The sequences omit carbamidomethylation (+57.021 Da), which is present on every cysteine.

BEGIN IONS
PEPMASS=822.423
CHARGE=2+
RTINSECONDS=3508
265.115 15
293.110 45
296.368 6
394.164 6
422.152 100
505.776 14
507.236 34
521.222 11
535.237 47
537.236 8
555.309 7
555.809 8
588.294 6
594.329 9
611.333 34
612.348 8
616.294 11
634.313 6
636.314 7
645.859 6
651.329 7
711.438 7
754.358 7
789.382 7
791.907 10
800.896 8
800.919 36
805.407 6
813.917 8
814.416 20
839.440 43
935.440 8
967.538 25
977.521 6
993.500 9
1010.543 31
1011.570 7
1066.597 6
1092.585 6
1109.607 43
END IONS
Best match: YEEIVK(carb)EVSTYIK (90%)
Elemental formula: C75H118N16O25 | Bond coverage: 6 of 12 | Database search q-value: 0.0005 | Order not shown by the fragments: Y1-E2, E7-V8, S9-K13
Ion assignments: a2+ at 265.12; b2+ at 293.11; a3+ at 394.16; b3+ at 422.15; y8++ at 505.78; b4+ at 535.24; y9++ at 555.31; y9++ 13C at 555.81; y5+ at 611.33; b5-H2O+ at 616.29; b5+ at 634.31; b6+ at 805.41; precursor-NH3++ at 813.92; y7+ at 839.44; y8-NH3+ at 993.50; y8+ at 1010.54; y9-NH3+ at 1092.59; y9+ at 1109.61

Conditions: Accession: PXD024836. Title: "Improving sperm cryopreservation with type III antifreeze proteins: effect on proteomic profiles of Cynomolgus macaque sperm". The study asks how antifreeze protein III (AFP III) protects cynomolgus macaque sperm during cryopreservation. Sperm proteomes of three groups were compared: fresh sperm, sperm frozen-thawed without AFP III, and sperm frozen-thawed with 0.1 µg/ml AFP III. Experimental condition: organism: Macaca fascicularis; material: sperm. The digesting enzyme was trypsin. Measured on timsTOF Pro.